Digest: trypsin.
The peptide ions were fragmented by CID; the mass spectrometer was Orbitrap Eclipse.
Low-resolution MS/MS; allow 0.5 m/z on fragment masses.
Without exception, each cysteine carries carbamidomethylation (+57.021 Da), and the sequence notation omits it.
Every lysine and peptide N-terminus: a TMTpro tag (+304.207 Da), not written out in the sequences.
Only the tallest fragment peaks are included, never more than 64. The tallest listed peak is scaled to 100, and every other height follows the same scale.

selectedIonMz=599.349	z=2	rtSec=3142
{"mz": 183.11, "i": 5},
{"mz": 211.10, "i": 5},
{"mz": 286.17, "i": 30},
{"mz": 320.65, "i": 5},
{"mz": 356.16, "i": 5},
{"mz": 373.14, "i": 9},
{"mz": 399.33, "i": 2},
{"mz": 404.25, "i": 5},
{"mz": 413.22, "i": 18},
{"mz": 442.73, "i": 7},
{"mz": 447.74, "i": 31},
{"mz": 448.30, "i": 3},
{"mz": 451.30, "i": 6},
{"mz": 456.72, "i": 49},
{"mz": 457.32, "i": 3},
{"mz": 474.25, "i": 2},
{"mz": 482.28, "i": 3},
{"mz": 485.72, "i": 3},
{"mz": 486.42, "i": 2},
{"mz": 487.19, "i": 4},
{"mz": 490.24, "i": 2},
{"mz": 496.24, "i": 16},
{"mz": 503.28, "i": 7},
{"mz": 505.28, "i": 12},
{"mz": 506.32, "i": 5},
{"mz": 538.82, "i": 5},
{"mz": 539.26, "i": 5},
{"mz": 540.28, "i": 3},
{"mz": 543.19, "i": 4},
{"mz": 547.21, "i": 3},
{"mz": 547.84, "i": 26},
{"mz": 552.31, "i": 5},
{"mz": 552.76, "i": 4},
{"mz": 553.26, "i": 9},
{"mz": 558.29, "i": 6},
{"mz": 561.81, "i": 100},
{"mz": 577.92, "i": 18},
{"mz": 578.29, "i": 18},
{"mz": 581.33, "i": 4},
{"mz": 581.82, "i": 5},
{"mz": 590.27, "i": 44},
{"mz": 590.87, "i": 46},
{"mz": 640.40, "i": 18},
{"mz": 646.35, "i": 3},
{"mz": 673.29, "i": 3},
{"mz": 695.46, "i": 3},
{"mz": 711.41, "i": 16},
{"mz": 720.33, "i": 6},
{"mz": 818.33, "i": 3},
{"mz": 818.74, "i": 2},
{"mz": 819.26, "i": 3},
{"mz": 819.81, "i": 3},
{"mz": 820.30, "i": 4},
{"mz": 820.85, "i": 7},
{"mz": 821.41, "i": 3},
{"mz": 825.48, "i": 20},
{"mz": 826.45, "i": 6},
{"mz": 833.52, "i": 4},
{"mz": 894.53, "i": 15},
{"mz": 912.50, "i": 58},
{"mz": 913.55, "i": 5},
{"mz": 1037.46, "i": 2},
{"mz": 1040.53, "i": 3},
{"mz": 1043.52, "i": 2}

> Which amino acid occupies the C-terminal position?
Glycine (G).

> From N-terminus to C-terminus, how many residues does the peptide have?
Peptide length = 9 residues.

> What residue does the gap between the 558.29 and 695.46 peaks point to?
It works out to 137.17, which fits histidine (H) (residue mass 137.06).

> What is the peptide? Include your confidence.
VVHANSPIG, 0.99

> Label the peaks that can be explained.
286.17,y3
373.14,y4
404.25,b1
413.22,b5^2
456.72,b6^2
487.19,y5
496.24,b7-H2O^2
503.28,b2
505.28,b7^2
558.29,y6
561.81,b8^2
590.27,prec-H2O^2
640.40,b3
695.46,y7
711.41,b4
825.48,b5
826.45,b5 isotope
894.53,b6-H2O
912.50,b6
913.55,b6 isotope